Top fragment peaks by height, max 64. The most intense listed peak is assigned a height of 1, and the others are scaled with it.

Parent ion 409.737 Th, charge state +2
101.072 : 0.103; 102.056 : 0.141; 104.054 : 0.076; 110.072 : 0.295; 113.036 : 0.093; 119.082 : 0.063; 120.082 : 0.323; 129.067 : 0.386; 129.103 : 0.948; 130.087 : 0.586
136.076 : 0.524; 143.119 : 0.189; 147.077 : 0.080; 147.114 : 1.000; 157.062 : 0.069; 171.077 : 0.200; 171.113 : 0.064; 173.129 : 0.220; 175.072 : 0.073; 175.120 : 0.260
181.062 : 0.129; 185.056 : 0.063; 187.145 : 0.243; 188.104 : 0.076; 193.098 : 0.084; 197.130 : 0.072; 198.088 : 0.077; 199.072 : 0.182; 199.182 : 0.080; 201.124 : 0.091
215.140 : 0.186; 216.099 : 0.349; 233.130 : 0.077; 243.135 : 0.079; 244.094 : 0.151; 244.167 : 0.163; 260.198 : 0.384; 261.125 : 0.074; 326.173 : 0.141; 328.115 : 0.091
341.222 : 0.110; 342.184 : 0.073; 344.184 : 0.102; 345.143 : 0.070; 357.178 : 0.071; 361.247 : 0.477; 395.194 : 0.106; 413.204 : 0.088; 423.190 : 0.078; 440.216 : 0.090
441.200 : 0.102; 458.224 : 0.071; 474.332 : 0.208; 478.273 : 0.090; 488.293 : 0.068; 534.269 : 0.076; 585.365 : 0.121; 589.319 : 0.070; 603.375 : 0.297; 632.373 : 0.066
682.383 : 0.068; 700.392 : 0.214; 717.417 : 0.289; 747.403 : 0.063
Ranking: {"TNELTLK": 0.80, "TNELTIK": 0.15}
Neutral mass: 817.459 Da
Annotated peaks (best match):
y1+	147.114
y1-H2O+	129.103
y1-NH3+	130.087
y3+	361.247
y2+	260.198
b2+	216.099
y5+	603.375
y6+	717.417
int. LT-CO	187.145
y6-NH3+	700.392
y4+	474.332
int. LT	215.140
b2-NH3+	199.072
int. NE	244.094
int. ELT-H2O	326.173
Imm-E	102.056
y5-H2O+	585.365
int. ELT	344.184
b4-NH3+	441.200
b3-NH3+	328.115
b4-H2O+	440.216
int. EL	243.135
b2-H2O+	198.088
a2+	188.104
int. LT-H2O	197.130
int. NEL	357.178
b4+	458.224
b3+	345.143

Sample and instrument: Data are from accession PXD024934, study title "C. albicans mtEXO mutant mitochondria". The material is from Candida albicans. Experimental condition: material: isolated mitochondria; extract: FASP trypsin digest. The proteins underwent trypsin digestion. MS2 spectra: HCD, acquired on LTQ Orbitrap Elite.